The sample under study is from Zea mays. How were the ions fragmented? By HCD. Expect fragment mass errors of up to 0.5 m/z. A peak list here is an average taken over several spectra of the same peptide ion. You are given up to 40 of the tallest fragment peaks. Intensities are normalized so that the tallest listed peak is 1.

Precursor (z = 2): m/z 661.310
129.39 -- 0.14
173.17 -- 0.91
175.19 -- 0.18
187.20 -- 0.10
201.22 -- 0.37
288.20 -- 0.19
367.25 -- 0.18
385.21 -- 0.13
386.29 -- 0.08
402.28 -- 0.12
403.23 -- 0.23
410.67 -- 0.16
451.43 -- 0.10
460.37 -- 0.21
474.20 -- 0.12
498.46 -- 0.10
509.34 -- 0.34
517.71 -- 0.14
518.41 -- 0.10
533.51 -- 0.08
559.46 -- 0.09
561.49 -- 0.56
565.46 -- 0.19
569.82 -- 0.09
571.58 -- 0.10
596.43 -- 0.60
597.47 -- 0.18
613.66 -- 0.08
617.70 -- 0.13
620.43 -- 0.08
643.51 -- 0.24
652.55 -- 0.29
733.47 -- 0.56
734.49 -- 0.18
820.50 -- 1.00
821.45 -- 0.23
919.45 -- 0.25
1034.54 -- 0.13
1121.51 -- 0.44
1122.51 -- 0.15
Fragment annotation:
- a(2), 173.17
- y(1), 175.19
- b(2), 201.22
- b(3), 288.20
- y(7)++, 367.25
- b(4)-H2O, 385.21
- b(4), 403.23
- y(8)++, 410.67
- y(9)-H2O++, 451.43
- y(9)++, 460.37
- y(5), 509.34
- y(10)++, 517.71
- y(11)++, 561.49
- y(6), 596.43
- y(6) 13C, 597.47
- precursor-H2O++, 652.55
- y(7), 733.47
- y(7) 13C, 734.49
- y(8), 820.50
- y(8) 13C, 821.45
- y(9), 919.45
- y(10), 1034.54
- y(11), 1121.51
- y(11) 13C, 1122.51
Best hit: SLSDVSHSGGYGR
Est. probability: 99%
PTMs: none
Monoisotopic mass: 1320.6058 Da
Explained intensity: 81%
Residues the ladder does not order: S1-L2, G9-G12